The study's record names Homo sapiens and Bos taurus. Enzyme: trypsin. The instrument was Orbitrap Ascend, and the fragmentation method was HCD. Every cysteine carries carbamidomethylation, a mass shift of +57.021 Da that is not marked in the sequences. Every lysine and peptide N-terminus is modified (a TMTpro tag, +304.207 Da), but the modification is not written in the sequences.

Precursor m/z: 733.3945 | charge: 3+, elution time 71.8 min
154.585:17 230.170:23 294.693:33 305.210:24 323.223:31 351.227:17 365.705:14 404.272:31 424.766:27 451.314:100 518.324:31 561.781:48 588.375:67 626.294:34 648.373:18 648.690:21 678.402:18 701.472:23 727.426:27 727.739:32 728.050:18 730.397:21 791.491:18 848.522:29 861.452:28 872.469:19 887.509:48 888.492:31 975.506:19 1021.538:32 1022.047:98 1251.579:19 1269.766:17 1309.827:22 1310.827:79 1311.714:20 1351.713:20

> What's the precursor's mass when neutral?
Computed: 2197.162 Da. Method: (m/z − 1.00728) × 3.

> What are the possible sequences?
1. VNPDMNFEVFIHK [near certain]

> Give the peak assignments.
y2^2+	294.693
whole tag	305.210
y3^2+	351.227
y4^2+	424.766
y1	451.314
b2	518.324
y2	588.375
y3	701.472
precursor-NH3^3+	727.739
b4	730.397
y4	848.522
b5	861.452
b6	975.506
b8	1251.579

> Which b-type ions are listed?
b2, b4, b5, b6 and b8.